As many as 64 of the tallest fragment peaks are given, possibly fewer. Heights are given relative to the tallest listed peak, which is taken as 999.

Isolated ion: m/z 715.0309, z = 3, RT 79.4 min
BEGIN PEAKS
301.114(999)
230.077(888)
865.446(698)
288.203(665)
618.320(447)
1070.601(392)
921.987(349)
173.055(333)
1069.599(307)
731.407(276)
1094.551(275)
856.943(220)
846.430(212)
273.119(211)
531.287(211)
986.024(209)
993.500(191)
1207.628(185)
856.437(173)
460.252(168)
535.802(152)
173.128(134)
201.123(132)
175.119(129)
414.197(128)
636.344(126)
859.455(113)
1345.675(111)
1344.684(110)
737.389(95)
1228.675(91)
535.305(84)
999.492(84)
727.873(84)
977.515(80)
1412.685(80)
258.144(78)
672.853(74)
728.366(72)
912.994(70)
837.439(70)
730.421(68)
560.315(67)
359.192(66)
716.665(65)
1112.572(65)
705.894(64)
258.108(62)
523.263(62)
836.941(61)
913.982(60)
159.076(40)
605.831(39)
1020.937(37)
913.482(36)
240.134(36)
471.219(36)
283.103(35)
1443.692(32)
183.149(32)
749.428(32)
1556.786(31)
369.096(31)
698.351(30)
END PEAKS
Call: [Carbamyl]-EGAIGTVQHLTFDLSAGDLR (confidence 90%)
Mods: carbamylation on the N-terminus
Monoisotopic mass: 2142.0705 Da
Matched intensity: 76%
Bonds covered: 16 of 19
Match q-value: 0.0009
Protein match: Ferredoxin--NADP reductase (petH, Q55318)
Location: 149-168
Species: Synechocystis sp.
Observed mass: 2142.071 Da
Order not shown by the fragments: T6-Q8, G17-D18
Matched peaks: y1 175.119 | y2 288.203 | y4 460.252 | y5 531.287 | y6 618.320 | y7 731.407 | y8 846.430 | y9 993.500 | y10 1094.551 | y11 1207.628 | y12 1344.684 | y12++ 672.853 | y15++ 836.941 | y16++ 865.446 | y17++ 921.987 | y19++ 986.024 | b1 173.055 | b2 230.077 | b3 301.114 | b4 414.197 | b5 471.219 | b13 1412.685 | y13-H2O++ 727.873 | y13-NH3++ 728.366 | y16-H2O++ 856.437 | y17-NH3++ 913.482 | b3-H2O 283.103 | a3 273.119 | internal GT 159.076 | internal TV-CO 173.128 | internal TV 201.123 | internal GTV-H2O 240.134 | internal GTV 258.144 | y15++ 13C 837.439 | y16-H2O++ 13C 856.943 | y17-NH3++ 13C 913.982

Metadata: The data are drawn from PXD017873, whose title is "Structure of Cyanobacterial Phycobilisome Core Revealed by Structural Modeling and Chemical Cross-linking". The sample derives from Synechocystis sp. PCC 6803 substr. GT-S. Sample details: treatment: BS3 chemical cross-linking. Cleavage enzyme: trypsin. The instrument was Q Exactive HF.